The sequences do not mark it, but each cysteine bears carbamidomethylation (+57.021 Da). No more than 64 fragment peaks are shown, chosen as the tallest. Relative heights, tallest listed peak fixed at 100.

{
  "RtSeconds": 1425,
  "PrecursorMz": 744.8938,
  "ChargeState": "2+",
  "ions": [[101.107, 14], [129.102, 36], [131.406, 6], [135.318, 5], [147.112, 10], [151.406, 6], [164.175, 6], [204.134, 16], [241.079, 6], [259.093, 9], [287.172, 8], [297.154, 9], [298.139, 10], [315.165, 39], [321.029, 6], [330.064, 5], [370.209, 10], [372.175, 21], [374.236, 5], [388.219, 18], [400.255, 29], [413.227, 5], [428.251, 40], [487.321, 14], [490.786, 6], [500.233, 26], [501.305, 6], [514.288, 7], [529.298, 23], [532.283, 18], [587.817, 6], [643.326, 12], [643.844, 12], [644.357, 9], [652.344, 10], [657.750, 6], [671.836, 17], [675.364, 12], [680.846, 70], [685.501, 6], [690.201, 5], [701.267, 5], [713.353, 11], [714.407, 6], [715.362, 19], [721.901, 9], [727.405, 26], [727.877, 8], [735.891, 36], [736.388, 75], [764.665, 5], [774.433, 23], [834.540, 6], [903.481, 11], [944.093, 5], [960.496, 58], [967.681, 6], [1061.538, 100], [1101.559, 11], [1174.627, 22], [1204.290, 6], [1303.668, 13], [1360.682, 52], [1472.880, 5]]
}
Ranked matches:
1. KGEITGEVRMPSGK (tentative, 50%)
2. KGELTGEVRMPSGK (tentative, 50%)
Peak identities under the best match: 1061.538 y10, 736.388 precursor-NH3++, 680.846 y13++, 960.496 y9, 1360.682 y13, 428.251 b4, 315.165 b3, 129.102 y1-H2O, 735.891 precursor-H2O++, 400.255 a4, 774.433 y7, 529.298 b5, 1174.627 y11, 715.362 b7, 388.219 y4, 671.836 b13++, 204.134 y2, 101.107 a1, 1303.668 y12, 643.326 b12++, 675.364 y6, 1101.559 b10, 903.481 y8, 298.139 b3-NH3, 652.344 y12++, 147.112 y1, 370.209 y4-H2O, 297.154 b3-H2O, 287.172 a3, 501.305 a5, 587.817 y11++

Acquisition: The sample material stems from Homo sapiens. The sample was digested using trypsin. Fragmented using HCD.